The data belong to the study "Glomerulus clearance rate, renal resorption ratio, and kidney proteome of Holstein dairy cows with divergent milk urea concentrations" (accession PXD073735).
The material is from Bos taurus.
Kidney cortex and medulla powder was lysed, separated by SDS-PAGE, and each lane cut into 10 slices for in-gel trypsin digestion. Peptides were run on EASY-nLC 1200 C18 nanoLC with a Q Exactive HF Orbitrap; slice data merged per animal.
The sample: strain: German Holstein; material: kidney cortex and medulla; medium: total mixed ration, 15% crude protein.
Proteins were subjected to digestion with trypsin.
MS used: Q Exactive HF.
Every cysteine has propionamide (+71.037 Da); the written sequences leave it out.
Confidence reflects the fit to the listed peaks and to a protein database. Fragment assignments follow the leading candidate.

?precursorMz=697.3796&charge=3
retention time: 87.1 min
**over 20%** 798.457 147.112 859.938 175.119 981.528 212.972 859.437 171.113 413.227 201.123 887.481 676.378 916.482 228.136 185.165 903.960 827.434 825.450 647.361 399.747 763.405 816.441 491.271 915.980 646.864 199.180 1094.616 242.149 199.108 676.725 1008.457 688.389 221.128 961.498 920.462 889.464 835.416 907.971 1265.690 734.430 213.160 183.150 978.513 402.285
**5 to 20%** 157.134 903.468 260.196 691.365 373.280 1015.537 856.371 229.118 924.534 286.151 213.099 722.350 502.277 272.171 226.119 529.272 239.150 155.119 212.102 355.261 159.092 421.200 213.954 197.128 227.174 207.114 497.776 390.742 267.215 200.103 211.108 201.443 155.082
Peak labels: 147.112 y1 | 260.196 y2 | 373.280 y3 | 688.389 y6 | 825.450 y7 | 413.227 y7 2+ | 981.528 y9 | 491.271 y9 2+ | 1094.616 y10 | 646.864 y12 2+ | 286.151 b5 2+ | 1265.690 b12 | 859.437 b16 2+ | 915.980 b17 2+ | 239.150 b2-NH3 | 734.430 b7-CH4SO | 978.513 b9-H2O | 647.361 y12 2+ isotope | 859.938 b16 2+ isotope | 916.482 b17 2+ isotope
Putative peptide: VRAPM[Oxidation]LNPTLGVHEADLLK
Probability: 90%
PTMs: oxidation on M5; Chemical formula: C92H156N26O27S; Explained intensity: 32%; Protein match: NAD(P) transhydrogenase, mitochondrial (NNT, P11024)